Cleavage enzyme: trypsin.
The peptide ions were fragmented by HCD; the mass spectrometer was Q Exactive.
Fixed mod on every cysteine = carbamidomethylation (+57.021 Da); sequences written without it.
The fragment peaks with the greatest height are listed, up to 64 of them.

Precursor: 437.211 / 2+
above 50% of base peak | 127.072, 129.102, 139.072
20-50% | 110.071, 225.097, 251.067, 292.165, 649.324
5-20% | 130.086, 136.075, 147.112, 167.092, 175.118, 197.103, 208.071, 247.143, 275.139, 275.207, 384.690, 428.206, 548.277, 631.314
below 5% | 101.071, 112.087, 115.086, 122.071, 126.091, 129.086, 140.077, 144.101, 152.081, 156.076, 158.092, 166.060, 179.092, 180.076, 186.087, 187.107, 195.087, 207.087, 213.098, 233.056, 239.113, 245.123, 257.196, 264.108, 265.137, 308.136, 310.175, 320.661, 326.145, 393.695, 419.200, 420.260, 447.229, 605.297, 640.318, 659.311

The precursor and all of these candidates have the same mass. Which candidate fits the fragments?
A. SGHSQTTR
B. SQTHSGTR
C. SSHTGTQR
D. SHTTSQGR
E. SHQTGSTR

D

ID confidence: very strong
Ion assignments: 175.118 = y1, 447.229 = y4, 548.277 = y5, 649.324 = y6, 393.695 = y7^2, 225.097 = b2, 326.145 = b3, 158.092 = y1-NH3, 631.314 = y6-H2O, 384.690 = y7-H2O^2, 207.087 = b2-H2O, 308.136 = b3-H2O, 197.103 = a2, 428.206 = p-H2O^2, 101.071 = imm. Q, 110.071 = imm. H, 112.087 = imm. R-NH3